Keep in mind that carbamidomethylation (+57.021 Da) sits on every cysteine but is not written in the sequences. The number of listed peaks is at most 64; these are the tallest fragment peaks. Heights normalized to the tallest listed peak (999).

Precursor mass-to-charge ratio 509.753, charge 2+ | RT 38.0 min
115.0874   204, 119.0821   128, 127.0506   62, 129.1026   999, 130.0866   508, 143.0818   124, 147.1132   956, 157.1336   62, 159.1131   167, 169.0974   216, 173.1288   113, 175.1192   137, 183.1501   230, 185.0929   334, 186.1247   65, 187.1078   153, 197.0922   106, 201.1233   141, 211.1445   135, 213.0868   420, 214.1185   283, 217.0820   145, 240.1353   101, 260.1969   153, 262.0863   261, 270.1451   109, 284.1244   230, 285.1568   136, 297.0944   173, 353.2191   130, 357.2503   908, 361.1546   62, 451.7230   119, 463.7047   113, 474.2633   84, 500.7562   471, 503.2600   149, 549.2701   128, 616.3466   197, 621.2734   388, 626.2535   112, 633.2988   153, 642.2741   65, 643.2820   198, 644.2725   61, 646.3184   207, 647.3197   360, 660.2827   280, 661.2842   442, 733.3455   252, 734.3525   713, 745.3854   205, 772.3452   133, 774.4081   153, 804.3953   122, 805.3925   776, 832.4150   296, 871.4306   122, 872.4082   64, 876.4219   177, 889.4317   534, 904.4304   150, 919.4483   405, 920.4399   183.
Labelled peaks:
147.11 → y1
621.27 → y5
734.35 → y6
805.39 → y7
919.45 → y8
214.12 → b2
285.16 → b3
872.41 → b8
129.10 → y1-H2O
130.09 → y1-NH3
197.09 → b2-NH3
186.12 → a2
500.76 → prec-H2O++
ID: VNALSEEEK
Chance of being right: 0.90
Other candidates: nothing close
Modified residues: none
Molecular formula: C42H71N11O18
Explained intensity: 37%
Backbone bonds with an ion: 5 of 8
Protein match: Presequence protease, mitochondrial (PITRM1, A0A8V0XRX1)

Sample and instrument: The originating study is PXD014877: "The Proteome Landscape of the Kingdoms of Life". Sample conditions: organism: Gallus gallus; fraction: high-pH fraction 7. Digestion protease: trypsin. Peptides were fragmented with HCD and the spectra were recorded on Q Exactive.